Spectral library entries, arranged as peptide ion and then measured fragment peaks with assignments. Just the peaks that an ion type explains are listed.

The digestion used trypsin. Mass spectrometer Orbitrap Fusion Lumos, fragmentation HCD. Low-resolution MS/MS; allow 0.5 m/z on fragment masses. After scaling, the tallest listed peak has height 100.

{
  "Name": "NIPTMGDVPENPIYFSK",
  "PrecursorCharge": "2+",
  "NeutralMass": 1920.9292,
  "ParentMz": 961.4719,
  "mz_array": [1695.93, 1694.92, 1598.76, 1597.78, 1497.76, 1496.82, 1366.68, 1365.72, 1308.63, 1194.64, 1193.70, 1151.57, 1095.60, 1094.61, 1077.55, 868.49, 848.20, 828.39, 755.46, 754.40, 736.51, 729.37, 547.95, 544.29, 381.27, 234.15, 228.09, 200.11],
  "intensity_array": [13, 20, 7, 10, 13, 16, 19, 27, 7, 15, 17, 5, 49, 100, 5, 11, 27, 5, 11, 26, 5, 5, 12, 17, 10, 6, 10, 24],
  "annotation": ["y_15 isotope", "y_15", "y_14 isotope", "y_14", "y_13 isotope", "y_13", "y_12 isotope", "y_12", "y_11", "y_10 isotope", "y_10", "b_11-NH3", "y_9 isotope", "y_9", "y_9-NH3", "y_7", "y_15++", "b_8", "y_6 isotope", "y_6", "y_6-H2O", "b_7", "y_9++", "y_4", "y_3", "y_2", "b_2", "a_2"]
}
Certainty: 99%

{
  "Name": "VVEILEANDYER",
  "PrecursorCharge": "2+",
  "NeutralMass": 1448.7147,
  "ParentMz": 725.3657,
  "mz_array": [1252.63, 1251.60, 1123.57, 1122.56, 1010.51, 1009.52, 992.46, 897.40, 896.45, 878.44, 768.36, 767.38, 697.35, 696.34, 582.28, 554.37, 505.48, 468.26, 467.24, 441.25, 413.27, 328.21, 300.23, 199.14, 175.13, 171.10],
  "intensity_array": [36, 66, 24, 34, 47, 100, 5, 33, 81, 14, 18, 52, 5, 22, 7, 4, 4, 4, 21, 12, 8, 52, 5, 43, 7, 45],
  "annotation": ["y_10 isotope", "y_10", "y_9 isotope", "y_9", "y_8 isotope", "y_8", "y_8-NH3", "y_7 isotope", "y_7", "y_7-H2O", "y_6 isotope", "y_6", "y_5 isotope", "y_5", "y_4", "b_5", "y_8++", "y_3 isotope", "y_3", "b_4", "a_4", "b_3", "a_3", "b_2", "y_1", "a_2"]
}
Certainty: 99%